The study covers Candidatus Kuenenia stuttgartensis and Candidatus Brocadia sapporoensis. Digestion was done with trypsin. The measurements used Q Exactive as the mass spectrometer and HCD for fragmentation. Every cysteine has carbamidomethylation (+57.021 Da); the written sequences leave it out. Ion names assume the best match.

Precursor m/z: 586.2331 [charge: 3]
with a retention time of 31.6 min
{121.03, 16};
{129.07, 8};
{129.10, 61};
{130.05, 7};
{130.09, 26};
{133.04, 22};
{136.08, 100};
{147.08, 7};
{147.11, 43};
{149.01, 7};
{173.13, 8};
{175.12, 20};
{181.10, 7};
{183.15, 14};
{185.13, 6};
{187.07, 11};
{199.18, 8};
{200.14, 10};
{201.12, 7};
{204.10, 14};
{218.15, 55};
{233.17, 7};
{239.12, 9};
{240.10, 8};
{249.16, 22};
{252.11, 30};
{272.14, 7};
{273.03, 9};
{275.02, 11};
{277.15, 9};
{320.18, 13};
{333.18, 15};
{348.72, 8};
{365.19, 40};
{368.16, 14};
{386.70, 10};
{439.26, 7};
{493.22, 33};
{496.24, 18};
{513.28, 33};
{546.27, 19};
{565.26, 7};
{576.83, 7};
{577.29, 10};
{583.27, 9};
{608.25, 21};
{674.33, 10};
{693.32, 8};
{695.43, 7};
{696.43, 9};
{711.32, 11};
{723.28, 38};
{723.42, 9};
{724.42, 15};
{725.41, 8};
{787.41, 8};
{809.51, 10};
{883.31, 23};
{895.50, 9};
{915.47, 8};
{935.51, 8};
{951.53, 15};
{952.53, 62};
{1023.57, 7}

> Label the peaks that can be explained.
[(175.12, "y1 +R"), (493.22, "y4 +CGT"), (608.25, "y5 +D"), (723.28, "y6 +N[Deamidated]"), (883.31, "y7 +C"), (252.11, "b2 +NH"), (365.19, "b3 +L"), (496.24, "b4 +M"), (583.27, "b5 +S"), (711.32, "b6 +Q"), (565.26, "b5-H2O"), (693.32, "b6-H2O"), (133.04, "imm. C(cam)"), (136.08, "imm. Y")]

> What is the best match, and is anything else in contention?
1) NHLMSQYCN[Deamidated]DCGTR [secure, 99%]

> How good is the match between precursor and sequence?
Computed m/z 586.2327, giving +0.7 ppm error.

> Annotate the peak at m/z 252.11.
The peak at m/z 252.11 is b2: the first 2 residues (NH), charge 1+.

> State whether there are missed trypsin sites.
Missed cleavages: none.